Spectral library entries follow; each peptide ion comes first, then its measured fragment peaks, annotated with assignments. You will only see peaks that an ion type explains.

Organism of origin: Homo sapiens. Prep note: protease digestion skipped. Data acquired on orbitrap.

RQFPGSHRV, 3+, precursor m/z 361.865
x=432.235 y=999 [b3]
x=120.081 y=909 [immonium F]
x=555.301 y=854 [y5]
x=285.166 y=816 [b2]
x=404.240 y=589 [a3]
x=1083.577 y=410 [prec]
x=652.351 y=378 [y6]
x=411.246 y=324 [y3]
x=498.277 y=321 [y4]
x=326.680 y=155 [y6^2]
x=586.310 y=135 [b5]
x=110.071 y=99 [immonium H]
x=257.172 y=91 [a2]
x=249.643 y=81 [y4^2]
x=634.339 y=63 [y6-H2O]
x=112.087 y=57 [immonium R-NH3]
x=274.187 y=37 [y2]
x=538.270 y=37 [y5-NH3]
x=268.139 y=33 [b2-NH3]
x=537.287 y=30 [y5-H2O]
x=415.206 y=28 [b3-NH3]
x=155.080 y=22 [int PG]
x=225.098 y=19 [int SH]
x=394.223 y=17 [y3-NH3]
x=558.313 y=15 [a5]
x=317.678 y=14 [y6-H2O^2]
x=355.865 y=14 [prec-H2O^3]
x=294.168 y=14 [int HR]
x=240.639 y=12 [y4-H2O^2]
x=134.574 y=10 [b2-NH3^2]
x=84.044 y=10 [immonium Q-NH3]
Confidence in the match: confident

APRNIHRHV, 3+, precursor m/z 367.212
x=1099.615 y=999 [prec]
x=1028.586 y=915 [y8]
x=110.071 y=430 [immonium H]
x=845.482 y=363 [b7]
x=982.529 y=273 [b8]
x=86.097 y=222 [immonium L/I]
x=411.248 y=196 [y3]
x=548.306 y=164 [y4]
x=439.242 y=147 [b4]
x=118.086 y=121 [y1]
x=954.542 y=100 [a8]
x=506.281 y=93 [y8-NH3^2]
x=255.144 y=90 [y2]
x=552.323 y=83 [b5]
x=524.327 y=76 [a5]
x=112.087 y=69 [immonium R-NH3]
x=661.385 y=37 [y5]
x=689.370 y=33 [b6]
x=141.102 y=27 [a2]
Confidence in the match: confident

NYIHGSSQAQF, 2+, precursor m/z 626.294
x=136.075 y=999 [immonium Y]
x=887.403 y=865 [b8]
x=101.070 y=785 [immonium Q]
x=120.081 y=704 [immonium F]
x=958.432 y=660 [b9]
x=276.134 y=585 [y2-H2O]
x=166.086 y=545 [y1]
x=277.118 y=537 [y2-NH3]
x=250.118 y=503 [a2]
x=110.072 y=482 [immonium H]
x=869.389 y=375 [b8-H2O]
x=200.103 y=370 [int QA]
x=528.257 y=288 [b4]
x=759.342 y=207 [b7]
x=435.198 y=179 [b8-H2O^2]
x=278.114 y=167 [b2]
x=741.335 y=160 [b7-H2O]
x=941.412 y=125 [b9-NH3]
x=1086.496 y=124 [b10]
x=568.248 y=119 [b5-NH3]
x=672.309 y=115 [b6]
x=585.276 y=114 [b5]
x=870.379 y=114 [b8-NH3]
x=391.196 y=105 [b3]
x=294.145 y=87 [y2]
x=216.099 y=59 [int SQ]
x=479.725 y=59 [b9^2]
x=444.208 y=57 [b8^2]
Confidence in the match: confident

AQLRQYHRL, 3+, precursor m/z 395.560
x=985.567 y=999 [y7]
x=1096.600 y=689 [y8-NH3]
x=1113.624 y=684 [y8]
x=436.745 y=350 [y6^2]
x=86.097 y=179 [immonium L/I]
x=136.075 y=165 [immonium Y]
x=968.538 y=119 [y7-NH3]
x=425.263 y=110 [y3]
x=200.102 y=88 [b2]
x=84.044 y=77 [immonium Q-NH3]
x=428.232 y=63 [y6-NH3^2]
x=588.323 y=47 [y4]
x=716.379 y=46 [y5]
x=288.203 y=40 [y2]
x=110.071 y=34 [immonium H]
x=112.087 y=26 [immonium R-NH3]
x=101.072 y=25 [immonium Q]
x=271.175 y=23 [y2-NH3]
x=132.102 y=17 [y1]
x=235.147 y=15 [b4^2]
Confidence in the match: confident

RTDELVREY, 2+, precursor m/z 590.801
x=1180.596 y=999 [prec]
x=808.419 y=51 [y6]
x=870.479 y=39 [b7]
x=373.183 y=37 [b3]
x=136.075 y=36 [immonium Y]
x=182.081 y=32 [y1]
x=86.097 y=30 [immonium L/I]
x=615.309 y=25 [b5]
x=714.380 y=22 [b6]
x=1024.493 y=19 [y8]
x=679.377 y=16 [y5]
x=581.798 y=15 [prec-H2O^2]
x=502.224 y=15 [b4]
x=500.264 y=11 [b8^2]
x=853.452 y=11 [b7-NH3]
x=293.114 y=10 [y2-H2O]
x=450.198 y=10 [y3-NH3]
Confidence in the match: confident

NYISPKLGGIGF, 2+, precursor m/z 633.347
x=250.118 y=999 [a2]
x=875.497 y=473 [y9]
x=788.464 y=448 [y8]
x=136.075 y=429 [immonium Y]
x=278.113 y=374 [b2]
x=566.364 y=327 [int PKLGGI]
x=391.198 y=285 [b3]
x=988.583 y=248 [y10]
x=120.081 y=224 [immonium F]
x=166.086 y=212 [y1]
x=223.107 y=199 [y2]
x=226.155 y=116 [int PK]
x=691.415 y=102 [y7]
x=426.270 y=100 [int ISPK]
x=453.280 y=56 [int PKLGG]
x=563.316 y=50 [y6]
x=201.124 y=49 [int IS]
x=374.171 y=45 [b3-NH3]
x=373.186 y=39 [b3-H2O]
x=313.185 y=37 [int SPK]
x=205.098 y=29 [y2-H2O]
x=857.486 y=28 [y9-H2O]
x=185.092 y=25 [int SP]
x=261.086 y=19 [b2-NH3]
x=341.219 y=18 [int LGGI]
x=339.238 y=18 [int PKL]
x=346.174 y=18 [int YIS-H2O]
x=364.186 y=14 [int YIS]
x=228.135 y=13 [int LGG]
x=173.128 y=13 [int IS-CO]
x=930.497 y=13 [b9]
x=396.257 y=12 [int PKLG]
Confidence in the match: confident